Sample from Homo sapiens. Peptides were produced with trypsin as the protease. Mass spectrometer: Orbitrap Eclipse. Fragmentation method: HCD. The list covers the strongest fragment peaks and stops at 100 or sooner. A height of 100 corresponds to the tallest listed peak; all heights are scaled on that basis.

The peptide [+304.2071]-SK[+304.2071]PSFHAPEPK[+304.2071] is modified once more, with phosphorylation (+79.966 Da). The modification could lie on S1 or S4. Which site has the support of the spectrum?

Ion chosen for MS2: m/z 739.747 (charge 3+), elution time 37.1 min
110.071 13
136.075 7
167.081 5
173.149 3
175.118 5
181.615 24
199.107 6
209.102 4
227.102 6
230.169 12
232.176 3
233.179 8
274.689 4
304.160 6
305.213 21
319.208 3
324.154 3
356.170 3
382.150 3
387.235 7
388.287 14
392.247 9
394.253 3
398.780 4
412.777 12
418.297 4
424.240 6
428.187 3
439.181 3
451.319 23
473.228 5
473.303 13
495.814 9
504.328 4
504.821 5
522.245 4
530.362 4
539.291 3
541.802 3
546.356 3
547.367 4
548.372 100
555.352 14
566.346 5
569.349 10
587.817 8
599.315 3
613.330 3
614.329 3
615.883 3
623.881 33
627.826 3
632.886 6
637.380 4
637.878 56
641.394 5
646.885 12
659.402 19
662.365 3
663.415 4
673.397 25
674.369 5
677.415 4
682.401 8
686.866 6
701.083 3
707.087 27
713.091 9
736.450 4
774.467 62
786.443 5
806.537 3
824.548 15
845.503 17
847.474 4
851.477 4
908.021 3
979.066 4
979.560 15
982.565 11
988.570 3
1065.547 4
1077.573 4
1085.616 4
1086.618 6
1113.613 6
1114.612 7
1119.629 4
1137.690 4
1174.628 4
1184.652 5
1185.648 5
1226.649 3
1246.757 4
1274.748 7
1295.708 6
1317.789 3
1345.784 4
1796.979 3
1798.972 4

The observation of b1 at 392.247, b2^2 at 412.777 and b2 at 824.548 is consistent with S4 and inconsistent with S1. The location is S4: [+304.2071]-SK[+304.2071]PS[+79.9663]FHAPEPK[+304.2071].

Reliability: 99%
Fragment matches: y2 (548.372), y4 (774.467), b6-H3PO4^2 (637.878), prec-H3PO4^3 (707.087), b7-H3PO4^2 (673.397), y1 (451.319), cleaved tag (305.213), y3-H2O (659.402), y5 (845.503), b2 (824.548), Imm-H (110.071), b2^2 (412.777), y6 (982.565), b5-H3PO4^2 (569.349), b1 (392.247), b4-H3PO4^2 (495.814), b6-H3PO4 (1274.748), internal PE-CO (199.107), internal PE (227.102), y9-H3PO4 (1295.708), b6^2 (686.866), b9-H3PO4^2 (786.443), y2^2 (274.689), b7-H3PO4 (1345.784), internal HA (209.102), y2-H2O (530.362), b5-H3PO4 (1137.690), y3 (677.415), internal PEP (324.154), internal FHA (356.170), b2-H2O (806.537)